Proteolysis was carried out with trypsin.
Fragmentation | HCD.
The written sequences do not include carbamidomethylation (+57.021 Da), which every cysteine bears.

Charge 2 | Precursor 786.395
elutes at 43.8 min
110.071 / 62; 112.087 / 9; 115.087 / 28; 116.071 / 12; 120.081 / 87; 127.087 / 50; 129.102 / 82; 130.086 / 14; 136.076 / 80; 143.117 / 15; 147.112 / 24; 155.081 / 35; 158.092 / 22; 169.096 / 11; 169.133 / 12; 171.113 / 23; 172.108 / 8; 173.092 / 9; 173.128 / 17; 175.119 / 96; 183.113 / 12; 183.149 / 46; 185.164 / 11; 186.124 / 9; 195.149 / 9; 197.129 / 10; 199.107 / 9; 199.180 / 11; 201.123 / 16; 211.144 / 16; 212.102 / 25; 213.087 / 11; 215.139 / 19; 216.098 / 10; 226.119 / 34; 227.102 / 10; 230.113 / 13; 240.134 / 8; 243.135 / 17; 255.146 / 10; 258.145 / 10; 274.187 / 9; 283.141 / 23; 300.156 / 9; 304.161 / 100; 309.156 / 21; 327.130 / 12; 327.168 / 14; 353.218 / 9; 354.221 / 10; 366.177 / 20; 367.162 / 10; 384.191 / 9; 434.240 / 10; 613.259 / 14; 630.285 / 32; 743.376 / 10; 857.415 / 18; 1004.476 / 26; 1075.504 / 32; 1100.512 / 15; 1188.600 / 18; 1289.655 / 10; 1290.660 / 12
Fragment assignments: 112.087 = immonium R-NH3, 120.081 = immonium F, 127.087 = a2, 155.081 = b2, 158.092 = y1-NH3, 175.119 = y1, 183.149 = int. LP-CO, 197.129 = int. TL-H2O, 211.144 = int. LP, 212.102 = int. PN, 215.139 = int. TL, 226.119 = int. PQ, 230.113 = int. QT, 255.146 = a3, 283.141 = b3, 304.161 = y2, 309.156 = int. PQT-H2O, 327.130 = int. PND, 327.168 = int. PQT, 366.177 = b4-H2O, 367.162 = b4-NH3, 384.191 = b4, 613.259 = y5-NH3, 630.285 = y5, 743.376 = y6, 857.415 = y7, 1004.476 = y8, 1075.504 = y9, 1188.600 = y10, 1289.655 = y11, 1290.660 = y11 iso1
Call: GPQTLAFNLPNDER
Estimated probability: 0.99
Runners-up: -
Chemical formula: C68H106N20O23
Calculated monoisotopic mass: 1570.7740 Da
Bond coverage: 10 of 13
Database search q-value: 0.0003
Observed mass: 1570.775 Da
Order not shown by the fragments: G1-P2, P10-D12